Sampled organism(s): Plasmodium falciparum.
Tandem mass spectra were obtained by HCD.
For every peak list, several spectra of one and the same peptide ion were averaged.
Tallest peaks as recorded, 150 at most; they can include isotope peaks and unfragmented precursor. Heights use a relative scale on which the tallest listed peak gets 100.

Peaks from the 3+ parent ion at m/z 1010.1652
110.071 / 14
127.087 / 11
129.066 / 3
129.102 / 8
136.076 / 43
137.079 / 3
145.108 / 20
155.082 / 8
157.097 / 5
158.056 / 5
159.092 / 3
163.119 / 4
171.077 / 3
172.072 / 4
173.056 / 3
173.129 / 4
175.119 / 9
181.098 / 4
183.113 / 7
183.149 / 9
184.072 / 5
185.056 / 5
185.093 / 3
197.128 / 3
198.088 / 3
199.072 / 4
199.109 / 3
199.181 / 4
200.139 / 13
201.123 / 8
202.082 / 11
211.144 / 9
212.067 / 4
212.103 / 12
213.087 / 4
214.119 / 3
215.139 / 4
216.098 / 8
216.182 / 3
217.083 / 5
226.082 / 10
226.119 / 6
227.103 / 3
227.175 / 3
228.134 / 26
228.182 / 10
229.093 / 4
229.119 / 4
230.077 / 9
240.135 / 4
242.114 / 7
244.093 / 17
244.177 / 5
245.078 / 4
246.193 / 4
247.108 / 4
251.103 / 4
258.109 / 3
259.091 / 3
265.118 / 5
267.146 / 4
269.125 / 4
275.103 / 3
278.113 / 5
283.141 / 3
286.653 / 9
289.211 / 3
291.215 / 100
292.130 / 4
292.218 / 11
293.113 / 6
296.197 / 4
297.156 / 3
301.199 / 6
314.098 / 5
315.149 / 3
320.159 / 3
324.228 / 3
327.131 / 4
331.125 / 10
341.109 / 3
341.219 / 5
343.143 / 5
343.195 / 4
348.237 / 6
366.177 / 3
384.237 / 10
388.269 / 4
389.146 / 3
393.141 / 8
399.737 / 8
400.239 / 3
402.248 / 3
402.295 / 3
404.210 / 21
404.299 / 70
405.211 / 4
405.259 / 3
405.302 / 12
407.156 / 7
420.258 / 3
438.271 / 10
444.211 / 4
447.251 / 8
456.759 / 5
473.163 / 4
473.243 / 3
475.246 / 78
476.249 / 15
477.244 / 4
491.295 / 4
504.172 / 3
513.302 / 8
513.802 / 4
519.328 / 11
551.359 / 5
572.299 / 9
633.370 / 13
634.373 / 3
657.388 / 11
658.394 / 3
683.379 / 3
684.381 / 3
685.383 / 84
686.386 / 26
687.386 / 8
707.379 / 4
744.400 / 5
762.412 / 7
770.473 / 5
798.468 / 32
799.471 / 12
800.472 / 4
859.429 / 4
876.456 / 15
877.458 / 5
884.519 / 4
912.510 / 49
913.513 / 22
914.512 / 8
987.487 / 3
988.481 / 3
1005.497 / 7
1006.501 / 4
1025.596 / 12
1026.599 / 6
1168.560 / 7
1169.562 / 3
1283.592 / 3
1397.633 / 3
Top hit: (+144.10)-VC(+57.02)APLINILSNEYNDYENENDIK(+144.10), probability 99%
Molecular formula: C126[13C]6H206N32[15N]2O45S | Theoretical neutral mass: 3027.4739 Da | Intensity explained: 75% | Order not fixed by the main ion series: L9-Y13
Identified fragments:
291.215	y1
685.383	b5
475.246	b3
404.299	y2
912.510	b7
136.076	Y immonium
798.468	b6
686.386	b5 iso1
228.134	internal-IN
913.513	b7 iso1
404.210	b2
145.108	cleaved tag
244.093	internal-NE
476.249	b3 iso1
876.456	y6
633.370	y4
200.139	internal-IN-CO
799.471	b6 iso1
1025.596	b8
405.302	y2 iso1
519.328	y3
657.388	a5
202.082	internal-SN
292.218	y1 iso1
438.271	internal-PLIN
226.082	internal-NE-H2O
331.125	internal-SNE
211.144	internal-PL
183.149	internal-PL-CO
230.077	internal-ND
572.299	b4
447.251	a3
393.141	internal-YND
201.123	internal-LS
914.512	b7 iso2
216.098	internal-NE-CO
687.386	b5 iso2
1005.497	y7
183.113	internal-LS-H2O
762.412	y5
407.156	internal-NEY
1168.560	y8
1026.599	b8 iso1
293.113	internal-EY
341.219	internal-LIN
770.473	a6
744.400	y5-H2O
244.177	b1
877.458	y6 iso1
184.072	internal-SN-H2O
278.113	internal-YN
265.118	internal-EY-CO
551.359	internal-PLINI
405.211	b2 iso1
477.244	b3 iso2
229.119	internal-DI
444.211	internal-LSNE
1006.501	y7 iso1
859.429	y6-NH3
199.181	internal-LI-CO
884.519	a7
473.163	internal-NEND
173.129	internal-LS-CO
800.472	b6 iso2
1283.592	y9
987.487	y7-H2O
1169.562	y8 iso1
634.373	y4 iso1
1397.633	y10
227.175	internal-LI
216.182	a1
658.394	a5 iso1
137.079	Y immonium iso1
389.146	internal-NEY-H2O
275.103	internal-EY-H2O
988.481	y7-H2O iso1
324.228	internal-PLI